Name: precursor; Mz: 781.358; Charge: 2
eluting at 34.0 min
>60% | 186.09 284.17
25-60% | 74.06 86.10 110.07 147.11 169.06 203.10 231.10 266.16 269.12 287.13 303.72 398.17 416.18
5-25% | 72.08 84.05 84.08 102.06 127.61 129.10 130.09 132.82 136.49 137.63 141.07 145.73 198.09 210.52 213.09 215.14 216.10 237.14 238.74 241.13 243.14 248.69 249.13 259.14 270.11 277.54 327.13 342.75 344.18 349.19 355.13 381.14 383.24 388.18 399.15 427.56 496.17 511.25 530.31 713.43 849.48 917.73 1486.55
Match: ANTELEDDGSFVHK, near certain, 99%
Molecular formula: C66H100N18O26
Calculated monoisotopic mass: 1560.7056 Da
Matched intensity: 79%
Backbone bonds with an ion: 7 of 13
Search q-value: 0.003
Protein match: DNA-directed RNA polymerase subunit beta (rpoB, A0A3F3HHE0)
Species: Fructobacillus tropaeoli
Termini: one end was not made by the enzyme
Assigned peaks:
147.11	y1
284.17	y2
383.24	y3
530.31	y4
186.09	b2
287.13	b3
416.18	b4
129.10	y1-H2O
130.09	y1-NH3
266.16	y2-H2O
169.06	b2-NH3
269.12	b3-H2O
270.11	b3-NH3
398.17	b4-H2O
399.15	b4-NH3
511.25	b5-H2O
259.14	a3
388.18	a4
198.09	int NT-H2O
203.10	int TE-CO
213.09	int TE-H2O
215.14	int EL-CO
216.10	int NT
231.10	int TE
237.14	int VH
243.14	int EL
344.18	int TEL
72.08	imm V
74.06	imm T
84.05	imm E-H2O
84.08	imm K-NH3
86.10	imm L/I
102.06	imm E
110.07	imm H

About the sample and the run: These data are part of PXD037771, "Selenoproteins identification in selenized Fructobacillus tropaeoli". The sample comes from Fructobacillus tropaeoli. Sample conditions: strain: CRL 2034; material: cell-free extract; medium: MRSf; time: 24 h growth; extract: size-exclusion chromatography selenium peak fraction, trypsin digest. Digest: trypsin. MS/MS on Q Exactive HF, fragmentation by HCD.